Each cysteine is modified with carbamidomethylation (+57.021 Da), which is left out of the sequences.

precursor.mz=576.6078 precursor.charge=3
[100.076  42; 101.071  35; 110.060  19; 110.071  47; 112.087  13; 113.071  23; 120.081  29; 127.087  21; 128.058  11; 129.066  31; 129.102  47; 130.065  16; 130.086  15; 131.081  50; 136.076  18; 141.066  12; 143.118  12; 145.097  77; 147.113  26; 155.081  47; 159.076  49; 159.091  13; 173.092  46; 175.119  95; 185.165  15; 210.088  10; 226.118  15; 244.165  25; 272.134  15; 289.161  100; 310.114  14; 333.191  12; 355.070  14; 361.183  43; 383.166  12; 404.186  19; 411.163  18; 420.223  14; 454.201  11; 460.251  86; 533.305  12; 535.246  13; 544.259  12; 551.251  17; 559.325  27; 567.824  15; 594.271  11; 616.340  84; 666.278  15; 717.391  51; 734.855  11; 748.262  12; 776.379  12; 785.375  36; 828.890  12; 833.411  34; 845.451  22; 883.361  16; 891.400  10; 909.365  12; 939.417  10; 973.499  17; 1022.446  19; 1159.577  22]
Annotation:
y1+ +R: 175.119
y3+ +AD: 361.183
y4+ +V: 460.251
y5+ +V: 559.325
y6+ +G: 616.340
y7+ +T: 717.391
y8+ +Q: 845.451
y9+ +Q: 973.499
y10+ +W: 1159.577
y13++ +DGH: 734.855
y14++ +T: 785.375
y15++ +S: 828.890
b2+ +AS: 159.076
b8+: 883.361
y2-H2O+: 272.134
y14-H2O++: 776.379
b2-H2O+: 141.066
a2+: 131.081
int DGH: 310.114
int TDGH: 411.163
immonium Q: 101.071
immonium H: 110.071
immonium R-NH3: 112.087
immonium W: 159.091
Call: ASTDGHWQQTGVVADR
Conf.: almost certain, 99%
Modifications: none
Elemental formula: C72H110N24O26
Theoretical neutral mass: 1726.8023 Da
Precursor error: -0.4 ppm
Explained intensity: 47%
Backbone bonds with an ion: 12 of 15
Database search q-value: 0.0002
Protein: BAT2 N-terminal domain-containing protein (AXG93_1487s1160, A0A176WN51)

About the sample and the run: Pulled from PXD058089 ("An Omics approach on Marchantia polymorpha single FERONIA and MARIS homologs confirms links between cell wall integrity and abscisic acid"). Sample from Marchantia polymorpha. Conditions of this sample: run type: fraction series; material: thallus with rhizoids; pooled conditions: Tak-1, Tak-2, Mpfer-1, Mpmri-1; extract: strong cation exchange fractionation; fraction: SCX fraction 6. The enzyme used for digestion was trypsin. Instrument: Q Exactive Plus (fragmentation by HCD).